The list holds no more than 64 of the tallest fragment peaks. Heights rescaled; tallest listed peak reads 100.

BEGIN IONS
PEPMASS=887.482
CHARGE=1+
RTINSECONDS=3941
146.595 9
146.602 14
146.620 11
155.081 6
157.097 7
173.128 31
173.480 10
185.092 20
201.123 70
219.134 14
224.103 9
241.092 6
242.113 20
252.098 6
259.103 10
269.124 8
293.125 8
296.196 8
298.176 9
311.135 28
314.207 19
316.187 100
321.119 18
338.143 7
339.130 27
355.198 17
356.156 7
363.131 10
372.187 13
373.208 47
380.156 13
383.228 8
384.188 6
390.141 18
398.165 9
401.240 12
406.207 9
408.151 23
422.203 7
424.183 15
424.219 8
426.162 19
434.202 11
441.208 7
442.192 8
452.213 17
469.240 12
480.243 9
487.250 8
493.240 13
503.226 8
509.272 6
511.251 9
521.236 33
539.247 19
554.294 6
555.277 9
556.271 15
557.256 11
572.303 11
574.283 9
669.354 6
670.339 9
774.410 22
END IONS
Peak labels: 219.134: y2 | 316.187: y3 | 373.208: y4 | 487.250: y5 | 574.283: y6 | 201.123: b2 | 314.207: b3 | 401.240: b4 | 572.303: b6 | 669.354: b7 | 298.176: y3-H2O | 355.198: y4-H2O | 469.240: y5-H2O | 556.271: y6-H2O | 557.256: y6-NH3 | 670.339: y7-NH3 | 383.228: b4-H2O | 554.294: b6-H2O | 555.277: b6-NH3 | 173.128: a2 | 155.081: internal GP | 157.097: internal PS-CO | 185.092: internal PS | 224.103: internal GPS-H2O | 241.092: internal SNG-H2O | 242.113: internal GPS | 259.103: internal SNG | 269.124: internal NGP | 356.156: internal SNGP | 372.187: internal ISNG
Proposed sequence: SLISNGPSL
Confidence in the match: very high
Modified residues: none | Elemental formula: C38H66N10O14 | Share of listed intensity explained: 54% | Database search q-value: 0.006 | Organism: Homo sapiens

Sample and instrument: Species sampled: Homo sapiens. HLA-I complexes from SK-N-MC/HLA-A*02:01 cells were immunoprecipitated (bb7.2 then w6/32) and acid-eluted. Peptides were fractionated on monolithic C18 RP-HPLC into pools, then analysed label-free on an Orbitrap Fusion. Recorded for this sample: run type: fraction series; strain: SK-N-MC expressing HLA-A*02:01; material: cells; health: Ewing sarcoma; treatment: untreated; extract: HLA class I peptides (bb7.2 immunoprecipitation); fraction: 9. A protease was not used on the sample before the peptides were measured. The measurements were made on Orbitrap Fusion.